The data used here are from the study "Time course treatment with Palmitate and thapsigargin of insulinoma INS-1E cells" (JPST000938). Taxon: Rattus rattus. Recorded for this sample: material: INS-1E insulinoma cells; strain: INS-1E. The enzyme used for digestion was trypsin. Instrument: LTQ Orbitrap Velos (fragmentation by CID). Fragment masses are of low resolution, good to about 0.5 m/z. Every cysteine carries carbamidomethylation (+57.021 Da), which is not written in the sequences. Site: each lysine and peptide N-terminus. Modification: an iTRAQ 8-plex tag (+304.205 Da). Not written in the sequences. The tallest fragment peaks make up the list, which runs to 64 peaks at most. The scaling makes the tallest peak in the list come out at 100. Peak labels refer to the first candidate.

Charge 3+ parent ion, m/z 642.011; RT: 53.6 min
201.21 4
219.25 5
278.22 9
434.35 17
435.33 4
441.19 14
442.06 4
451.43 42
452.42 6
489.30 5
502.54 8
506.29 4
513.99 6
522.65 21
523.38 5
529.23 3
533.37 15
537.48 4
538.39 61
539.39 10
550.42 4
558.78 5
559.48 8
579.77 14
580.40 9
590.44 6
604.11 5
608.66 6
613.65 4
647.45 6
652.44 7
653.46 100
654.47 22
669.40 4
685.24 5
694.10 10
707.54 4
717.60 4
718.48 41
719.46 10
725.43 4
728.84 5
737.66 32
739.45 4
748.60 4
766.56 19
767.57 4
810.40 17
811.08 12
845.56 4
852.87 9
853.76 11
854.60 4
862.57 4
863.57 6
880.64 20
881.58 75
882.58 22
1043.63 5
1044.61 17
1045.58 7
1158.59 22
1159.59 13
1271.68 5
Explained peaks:
451.43	y1
538.39	y2
653.46	y3
766.56	y4
880.64	y5
1043.63	y6
522.65	y6^2+
604.11	y7^2+
434.35	b1
533.37	b2
590.44	b3
647.45	b4
718.48	b5
881.58	b6
1044.61	b7
1158.59	b8
579.77	b8^2+
1271.68	b9
694.10	b10^2+
737.66	b11^2+
748.60	y4-H2O
862.57	y5-H2O
441.19	b6^2+ or y5^2+
435.33	b1 iso1
452.42	y1 iso1
539.39	y2 iso1
654.47	y3 iso1
719.46	b5 iso1
767.57	y4 iso1
882.58	b6 iso1
1045.58	b7 iso1
1159.59	b8 iso1
Sequence: EVGGAYYNLDSK (confidence 99%)
Elemental formula: C72[13C]14H134N20[15N]2O27
Calculated monoisotopic mass: 1923.0199 Da
Intensity explained: 77%
Cleavages seen: 11 of 11
Protein: Josephin-1 (Josd1, Q5BJY4)
Location: 145-156
Observed mass: 1923.011 Da
Order not shown by the fragments: none